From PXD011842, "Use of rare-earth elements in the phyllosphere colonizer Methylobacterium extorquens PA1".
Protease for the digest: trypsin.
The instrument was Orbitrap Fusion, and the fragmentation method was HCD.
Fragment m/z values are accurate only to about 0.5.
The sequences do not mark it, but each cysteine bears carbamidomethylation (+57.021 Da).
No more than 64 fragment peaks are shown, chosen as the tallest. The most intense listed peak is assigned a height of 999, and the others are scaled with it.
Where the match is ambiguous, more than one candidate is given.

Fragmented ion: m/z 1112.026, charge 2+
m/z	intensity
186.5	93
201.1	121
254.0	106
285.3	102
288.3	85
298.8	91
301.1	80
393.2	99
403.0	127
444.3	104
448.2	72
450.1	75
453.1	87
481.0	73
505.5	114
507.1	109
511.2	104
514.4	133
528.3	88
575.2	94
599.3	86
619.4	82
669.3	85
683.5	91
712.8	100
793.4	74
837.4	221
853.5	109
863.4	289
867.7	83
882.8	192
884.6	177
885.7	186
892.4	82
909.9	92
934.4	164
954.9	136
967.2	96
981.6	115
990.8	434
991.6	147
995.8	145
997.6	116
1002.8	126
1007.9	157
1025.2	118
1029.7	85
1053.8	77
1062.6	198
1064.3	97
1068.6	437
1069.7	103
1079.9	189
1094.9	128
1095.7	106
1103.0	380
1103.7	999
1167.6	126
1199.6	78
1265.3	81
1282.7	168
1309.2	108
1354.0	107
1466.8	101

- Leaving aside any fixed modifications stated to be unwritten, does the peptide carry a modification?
  No modification to report.

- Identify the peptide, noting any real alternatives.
  QDPSAEEIADVAIACANHVGR
P(correct): 99%

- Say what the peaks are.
  y(4)-H2O at 450.1, b(5)-H2O at 481.0, b(8)-NH3 at 853.5, y(8) at 884.6, y(19)²⁺ at 990.8, y(9) at 997.6, b(20)²⁺ at 1025.2, y(10) at 1068.6, y(10) isotope at 1069.7, precursor-H2O²⁺ at 1103.0, y(11) at 1167.6, y(12) at 1282.7, y(13) at 1354.0, y(14) at 1466.8

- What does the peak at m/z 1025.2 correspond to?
  m/z 1025.2 is assigned as b(20)²⁺, that is, the first 20 residues (QDPSAEEIADVAIACANHVG), charge 2+.

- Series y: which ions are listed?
  y8, y9, y10, y11, y12, y13, y14 and y19.

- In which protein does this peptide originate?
  NAD-dependent malic enzyme (dme, A0A1S1P810), residues 605 to 625 (other genes whose proteins hold it: 1).

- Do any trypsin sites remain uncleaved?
  Missed cleavages: none.